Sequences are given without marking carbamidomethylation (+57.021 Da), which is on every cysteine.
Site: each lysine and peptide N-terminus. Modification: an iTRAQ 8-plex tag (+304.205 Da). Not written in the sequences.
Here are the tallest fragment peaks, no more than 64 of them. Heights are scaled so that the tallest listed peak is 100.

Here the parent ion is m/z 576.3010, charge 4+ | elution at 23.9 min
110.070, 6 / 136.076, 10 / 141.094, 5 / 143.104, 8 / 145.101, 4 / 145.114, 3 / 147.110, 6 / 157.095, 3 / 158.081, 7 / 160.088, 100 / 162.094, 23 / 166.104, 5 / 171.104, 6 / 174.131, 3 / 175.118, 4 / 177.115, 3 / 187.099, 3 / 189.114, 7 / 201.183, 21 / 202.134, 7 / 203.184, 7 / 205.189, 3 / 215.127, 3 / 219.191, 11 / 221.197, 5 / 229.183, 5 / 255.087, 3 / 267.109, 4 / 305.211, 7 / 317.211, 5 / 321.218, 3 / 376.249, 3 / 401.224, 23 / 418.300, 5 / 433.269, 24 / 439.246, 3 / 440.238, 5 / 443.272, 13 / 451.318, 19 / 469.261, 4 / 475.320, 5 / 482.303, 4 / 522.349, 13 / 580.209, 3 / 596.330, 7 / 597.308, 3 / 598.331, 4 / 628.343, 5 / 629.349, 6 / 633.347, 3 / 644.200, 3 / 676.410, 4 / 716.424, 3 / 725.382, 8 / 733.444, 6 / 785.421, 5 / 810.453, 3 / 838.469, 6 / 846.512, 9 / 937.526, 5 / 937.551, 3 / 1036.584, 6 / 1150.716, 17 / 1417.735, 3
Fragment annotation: 451.318 (y1 +K); 522.349 (y2 +A); 433.269 (b1 +Q); 596.330 (b2 +Y); 725.382 (b3 +E); 838.469 (b4 +L); 937.526 (b5 +V); 1036.584 (b6 +V); 1417.735 (b9 +HED); 110.070 (imm. H); 136.076 (imm. Y); 305.211 (whole tag)
First choice: QYELVVHEDM(ox)DTAK
ID confidence: 0.99
Calculated mass: 2301.1772 Da
Matched intensity: 22%
Protein: NADPH--cytochrome P450 reductase (Por, P37040)
Position in protein: 244-257
Protein's organism: Mus musculus
Precursor neutral mass: 2301.175 Da

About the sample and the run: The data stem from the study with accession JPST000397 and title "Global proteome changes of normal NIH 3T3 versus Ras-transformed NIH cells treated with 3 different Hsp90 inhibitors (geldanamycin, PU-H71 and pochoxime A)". Species of origin: Mus musculus. Conditions of this sample: material: cultured fibroblast cells; time: 24 h treatment; medium: DMEM with 10% fetal bovine serum; mixed in run: normal NIH-3T3 and Ras-transformed NIH-3T3 cells treated with vehicle (DMSO), geldanamycin, PU-H71 or pochoxime A. The proteins had been digested by trypsin. The instrument used was TripleTOF 5600.